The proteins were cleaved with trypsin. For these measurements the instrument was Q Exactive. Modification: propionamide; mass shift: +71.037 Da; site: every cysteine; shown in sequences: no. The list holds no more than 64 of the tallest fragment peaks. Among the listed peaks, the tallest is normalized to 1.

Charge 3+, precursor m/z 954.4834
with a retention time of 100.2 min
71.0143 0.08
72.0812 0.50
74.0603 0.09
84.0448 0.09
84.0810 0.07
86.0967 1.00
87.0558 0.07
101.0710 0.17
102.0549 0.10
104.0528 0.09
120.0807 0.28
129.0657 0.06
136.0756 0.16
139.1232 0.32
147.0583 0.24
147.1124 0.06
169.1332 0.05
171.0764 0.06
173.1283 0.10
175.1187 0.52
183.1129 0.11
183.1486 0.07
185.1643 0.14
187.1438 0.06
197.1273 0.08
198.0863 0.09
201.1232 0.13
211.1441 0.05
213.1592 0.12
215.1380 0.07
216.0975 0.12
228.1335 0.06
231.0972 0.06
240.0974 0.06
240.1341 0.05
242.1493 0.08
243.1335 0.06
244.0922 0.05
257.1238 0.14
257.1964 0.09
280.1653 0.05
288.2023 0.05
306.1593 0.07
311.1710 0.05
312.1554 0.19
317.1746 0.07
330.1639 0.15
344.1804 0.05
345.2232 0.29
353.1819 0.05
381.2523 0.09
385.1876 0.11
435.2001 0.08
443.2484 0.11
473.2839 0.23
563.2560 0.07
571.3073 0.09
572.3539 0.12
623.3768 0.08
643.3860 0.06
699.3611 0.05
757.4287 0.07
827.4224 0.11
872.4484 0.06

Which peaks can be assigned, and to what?
y1 +R (175.1187), y2 +L (288.2023), y3 +G (345.2232), y4 +Q (473.2839), y5 +V (572.3539), y6 +A (643.3860), y7 +N (757.4287), y8 +D (872.4484), b2 +VT (201.1232), b3 +E (330.1639), b4 +L (443.2484), b5 +Q (571.3073), b6 +Q (699.3611), b7 +Q (827.4224), b2-H2O (183.1129), b3-H2O (312.1554), a2 (173.1283), internal-PL-CO (183.1486), internal-TI-CO (187.1438), internal-TI-H2O (197.1273), internal-NT-H2O (198.0863), internal-PL (211.1441), internal-TI (215.1380), internal-NT (216.0975), internal-VQ (228.1335), internal-TE (231.0972), internal-LQ (242.1493), internal-EL (243.1335), internal-QQ (257.1238), internal-TEL (344.1804), internal-PLC (385.1876), Imm-V (72.0812), Imm-T (74.0603), Imm-E-H2O (84.0448), Imm-L/I (86.0967), Imm-N (87.0558), Imm-Q (101.0710), Imm-E (102.0549), Imm-Y (136.0756)

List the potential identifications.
{"VTELQQQPLCTSVNTIYDNAVQGLR": "very strong"}

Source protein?
Leucine-rich repeat-containing protein 59 (LRRC59, Q96AG4), residues 268 to 292.